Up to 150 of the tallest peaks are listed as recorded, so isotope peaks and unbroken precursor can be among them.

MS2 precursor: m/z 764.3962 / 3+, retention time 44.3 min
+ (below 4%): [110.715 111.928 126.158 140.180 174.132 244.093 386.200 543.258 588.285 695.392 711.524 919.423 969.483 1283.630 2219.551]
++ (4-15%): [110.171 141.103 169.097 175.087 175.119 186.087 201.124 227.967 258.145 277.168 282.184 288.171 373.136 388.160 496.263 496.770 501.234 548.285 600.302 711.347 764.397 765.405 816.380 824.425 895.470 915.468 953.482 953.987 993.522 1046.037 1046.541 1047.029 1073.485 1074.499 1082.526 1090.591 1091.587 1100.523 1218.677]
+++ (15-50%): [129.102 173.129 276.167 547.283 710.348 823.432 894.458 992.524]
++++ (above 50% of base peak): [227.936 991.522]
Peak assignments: 175.119 [y1]; 276.167 [y2]; 547.283 [y5]; 710.348 [y6]; 823.432 [y7]; 894.458 [y8]; 991.522 [y9]; 496.263 [y9^2]; 1090.591 [y10]; 1218.677 [y11]; 953.482 [y16^2]; 1046.037 [y18^2]; 201.124 [b2]; 258.145 [b3]; 386.200 [b4]; 588.285 [b5]; 1073.485 [b9]; 1283.630 [b11-NH3]; 173.129 [a2]; 764.397 [precursor^3]; 141.103 [int PA-CO]; 169.097 [int PA]; 186.087 [int GQ]; 244.093 [int NE]; 282.184 [int PAI]; 373.136 [int NEE]; 388.160 [int GQW(+15.99)]; 501.234 [int NEEK]; 174.132 [a2 iso1]; 277.168 [y2 iso1]; 548.285 [y5 iso1]; 711.347 [y6 iso1]; 895.470 [y8 iso1]; 953.987 [y16^2 iso1]; 992.524 [y9 iso1]; 993.522 [y9 iso2]; 1046.541 [y18^2 iso1]; 1091.587 [y10 iso1]
Match: SLGQW(+15.99)LNEEKVPAIYGVDTR
P(correct): 90%
Alternative assignments: nothing close
Theoretical neutral mass: 2290.1594 Da; Mass error: +3.2 ppm; Share of listed intensity explained: 73%; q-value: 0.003

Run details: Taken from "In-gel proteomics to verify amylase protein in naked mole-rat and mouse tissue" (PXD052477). The study's record names Mus musculus and Heterocephalus glaber. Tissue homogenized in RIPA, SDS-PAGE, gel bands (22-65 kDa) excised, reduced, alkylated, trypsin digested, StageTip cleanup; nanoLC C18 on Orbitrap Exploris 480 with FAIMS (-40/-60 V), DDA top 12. Recorded for this sample: extract: in-gel tryptic digest. Proteins were subjected to digestion with trypsin. Recorded with HCD fragmentation (instrument: Orbitrap Exploris 480).